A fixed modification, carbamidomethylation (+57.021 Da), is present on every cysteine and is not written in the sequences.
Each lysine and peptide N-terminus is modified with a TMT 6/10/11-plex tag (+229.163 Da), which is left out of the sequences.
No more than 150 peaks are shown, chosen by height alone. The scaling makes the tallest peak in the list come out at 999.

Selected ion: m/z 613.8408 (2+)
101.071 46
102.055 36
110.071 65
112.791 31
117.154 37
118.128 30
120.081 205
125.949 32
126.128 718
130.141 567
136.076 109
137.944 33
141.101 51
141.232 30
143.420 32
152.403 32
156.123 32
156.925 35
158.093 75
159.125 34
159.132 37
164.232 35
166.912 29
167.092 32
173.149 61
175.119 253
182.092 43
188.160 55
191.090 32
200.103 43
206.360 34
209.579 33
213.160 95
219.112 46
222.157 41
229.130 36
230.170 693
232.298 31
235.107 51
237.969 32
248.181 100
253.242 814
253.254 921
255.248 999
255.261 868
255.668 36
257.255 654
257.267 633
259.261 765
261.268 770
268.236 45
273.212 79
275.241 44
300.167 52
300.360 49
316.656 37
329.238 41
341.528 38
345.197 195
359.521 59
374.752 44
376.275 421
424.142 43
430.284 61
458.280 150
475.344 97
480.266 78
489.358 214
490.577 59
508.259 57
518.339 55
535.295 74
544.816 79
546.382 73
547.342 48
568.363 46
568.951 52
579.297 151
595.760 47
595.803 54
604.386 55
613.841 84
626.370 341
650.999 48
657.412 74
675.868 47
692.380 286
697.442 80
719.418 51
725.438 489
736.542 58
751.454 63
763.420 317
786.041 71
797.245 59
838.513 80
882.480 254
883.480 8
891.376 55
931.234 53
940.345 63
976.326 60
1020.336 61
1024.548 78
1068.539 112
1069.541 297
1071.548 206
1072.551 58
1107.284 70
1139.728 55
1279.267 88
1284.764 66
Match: DYALAFAAR, highly likely
Mods: only the fixed ones | Explained intensity: 25% | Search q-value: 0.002 | From protein: Peroxisomal multifunctional enzyme type 2 (MGAL_10B024221, A0A8B6HP91) | Protein positions: 21-29 | Taxon: Mytilus galloprovincialis | Measured neutral mass: 1225.667 Da | Residues the ladder does not order: F6-A8
Identified fragments: 120.081 F immonium, 126.128 reporter ion, 130.141 reporter ion, 136.076 Y immonium, 158.093 y1-NH3, 175.119 y1, 229.130 y2-NH3, 230.170 whole tag, 300.167 y3-NH3, 345.197 b1, 480.266 a2, 508.259 b2, 535.295 y5, 579.297 b3, 613.841 p^2, 692.380 b4, 719.418 y7, 763.420 b5, 882.480 y8, 883.480 y8 13C

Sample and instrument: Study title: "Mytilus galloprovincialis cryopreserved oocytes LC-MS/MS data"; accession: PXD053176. The sample derives from Mytilus galloprovincialis. The sample: material: oocytes; multiplexed conditions: seawater control, DMSO 1.5 M, ethylene glycol 1.5 M, each cryoprotectant with flash freezing or monitored slow freezing; fraction: 4. Proteolytic enzyme: trypsin. The spectra were recorded on LTQ Orbitrap Elite.